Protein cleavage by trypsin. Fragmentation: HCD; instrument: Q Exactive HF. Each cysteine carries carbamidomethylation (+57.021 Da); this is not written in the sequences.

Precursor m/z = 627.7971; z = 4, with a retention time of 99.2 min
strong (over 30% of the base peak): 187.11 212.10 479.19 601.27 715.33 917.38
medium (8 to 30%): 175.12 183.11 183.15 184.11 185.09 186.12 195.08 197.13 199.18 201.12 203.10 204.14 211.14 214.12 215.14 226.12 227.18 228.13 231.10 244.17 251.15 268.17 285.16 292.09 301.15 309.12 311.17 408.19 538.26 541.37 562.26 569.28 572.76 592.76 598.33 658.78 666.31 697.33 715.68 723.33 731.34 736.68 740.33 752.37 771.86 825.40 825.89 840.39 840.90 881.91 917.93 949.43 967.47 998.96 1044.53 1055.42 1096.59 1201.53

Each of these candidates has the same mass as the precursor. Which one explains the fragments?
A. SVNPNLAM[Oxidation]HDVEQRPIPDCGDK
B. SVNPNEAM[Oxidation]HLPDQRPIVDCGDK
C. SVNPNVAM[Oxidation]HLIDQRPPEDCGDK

Answer: C
Ion types: b and y; matched: 6 for A, 7 for B and 14 for C.

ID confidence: confident
Labelled peaks:
- 187.11: b2
- 231.10: y4-H2O++
- 301.15: b3
- 311.17: VNP internal
- 479.19: y4
- 592.76: y10-NH3++
- 601.27: y10++
- 658.78: y11++
- 666.31: y17+++
- 715.33: y12++
- 736.68: y19+++
- 771.86: y13++
- 840.39: y14++
- 917.38: y8
- 949.43: y16++
- 998.96: y17++
- 1201.53: y10